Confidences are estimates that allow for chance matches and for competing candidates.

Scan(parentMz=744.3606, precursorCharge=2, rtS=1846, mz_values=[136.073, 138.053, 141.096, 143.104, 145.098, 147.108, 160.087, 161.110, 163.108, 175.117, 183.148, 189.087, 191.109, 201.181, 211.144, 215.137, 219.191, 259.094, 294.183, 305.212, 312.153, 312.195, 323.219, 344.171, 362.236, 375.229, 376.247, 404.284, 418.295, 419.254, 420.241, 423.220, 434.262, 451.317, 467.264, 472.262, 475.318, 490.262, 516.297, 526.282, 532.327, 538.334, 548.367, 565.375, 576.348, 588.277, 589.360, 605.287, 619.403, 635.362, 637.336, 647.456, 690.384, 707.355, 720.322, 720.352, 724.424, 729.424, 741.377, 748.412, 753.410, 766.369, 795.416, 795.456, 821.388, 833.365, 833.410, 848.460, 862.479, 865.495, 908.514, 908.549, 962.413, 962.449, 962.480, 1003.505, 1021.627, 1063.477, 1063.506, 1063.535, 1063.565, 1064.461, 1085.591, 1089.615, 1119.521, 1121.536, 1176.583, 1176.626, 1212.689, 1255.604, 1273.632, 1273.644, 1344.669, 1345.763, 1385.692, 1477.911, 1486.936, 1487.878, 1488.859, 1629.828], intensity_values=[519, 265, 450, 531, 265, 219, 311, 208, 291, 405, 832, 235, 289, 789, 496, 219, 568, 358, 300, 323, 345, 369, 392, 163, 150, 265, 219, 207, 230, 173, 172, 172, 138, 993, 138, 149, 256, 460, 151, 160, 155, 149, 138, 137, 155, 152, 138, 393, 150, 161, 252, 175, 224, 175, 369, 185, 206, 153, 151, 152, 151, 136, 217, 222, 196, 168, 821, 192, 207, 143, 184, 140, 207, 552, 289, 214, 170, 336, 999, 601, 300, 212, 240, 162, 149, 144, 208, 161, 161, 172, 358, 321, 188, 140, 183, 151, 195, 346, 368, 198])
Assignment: [Acetyl]-TAPLTELDDDTVR
Confidence: very strong, 99%
Other candidates: none
Chemical formula: C62H102N16O26 | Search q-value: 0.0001 | Protein match: Uncharacterized protein (Ahy_A06g029933, A0A445CUM7) | Position in protein: 2-14 | Protein's organism: Arachis hypogaea | Residues the ladder does not order: T11-V12
Ion assignments:
y1 175.117
b3 312.153
y3 375.229
y4 490.262
b5 526.282
y5 605.287
y6 720.322
y7 833.410
y8 962.449
y9 1063.477
y10 1176.583
y11-H2O 1255.604
y11 1273.632
y12 1344.669

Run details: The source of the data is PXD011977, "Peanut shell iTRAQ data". Organism of origin: Arachis hypogaea. Sample conditions: run type: fraction series; material: shell; extract: high-pH reversed-phase peptide fraction; itraq channels: mixed treatment conditions. The digesting enzyme was trypsin. The mass spectrometer was TripleTOF 5600.